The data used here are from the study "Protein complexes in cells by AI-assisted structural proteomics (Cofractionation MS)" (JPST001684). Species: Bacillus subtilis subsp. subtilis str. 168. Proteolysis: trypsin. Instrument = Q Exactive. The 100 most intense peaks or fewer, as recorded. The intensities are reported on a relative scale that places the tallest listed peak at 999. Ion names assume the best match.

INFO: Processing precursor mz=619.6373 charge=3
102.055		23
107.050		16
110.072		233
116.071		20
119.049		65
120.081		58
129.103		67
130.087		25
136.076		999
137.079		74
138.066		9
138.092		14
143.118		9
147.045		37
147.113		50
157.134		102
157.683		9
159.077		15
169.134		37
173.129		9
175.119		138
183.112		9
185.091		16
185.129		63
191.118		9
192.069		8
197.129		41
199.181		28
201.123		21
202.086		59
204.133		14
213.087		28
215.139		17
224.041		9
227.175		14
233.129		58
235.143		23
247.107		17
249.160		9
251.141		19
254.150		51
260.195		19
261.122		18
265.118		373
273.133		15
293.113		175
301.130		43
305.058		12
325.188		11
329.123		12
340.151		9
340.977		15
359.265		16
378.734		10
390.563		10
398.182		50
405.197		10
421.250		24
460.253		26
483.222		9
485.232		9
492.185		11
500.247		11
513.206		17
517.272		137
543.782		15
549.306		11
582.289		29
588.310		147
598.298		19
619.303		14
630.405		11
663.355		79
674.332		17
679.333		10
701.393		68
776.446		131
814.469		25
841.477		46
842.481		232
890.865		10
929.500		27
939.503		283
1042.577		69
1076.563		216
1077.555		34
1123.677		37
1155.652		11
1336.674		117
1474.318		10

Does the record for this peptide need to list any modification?
None to report.

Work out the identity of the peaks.
175.119 is y1 +R | 421.250 is y3 +FV | 549.306 is y4 +Q | 663.355 is y5 +N | 776.446 is y6 +I | 939.503 is y7 +Y | 1076.563 is y8 +H | 1336.674 is y10 +PY | 293.113 is b2 +YE | 265.118 is a2 | 185.091 is int DP-CO | 213.087 is int DP | 233.129 is int PY-CO | 261.122 is int PY | 273.133 is int YH-CO | 301.130 is int YH | 398.182 is int PYH | 513.206 is int DPYH | 674.332 is int PYHYI | 102.055 is immonium E | 110.072 is immonium H | 120.081 is immonium F | 136.076 is immonium Y | 137.079 is immonium Y M+1

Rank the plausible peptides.
1. YELDPYHYINQFVR [0.99]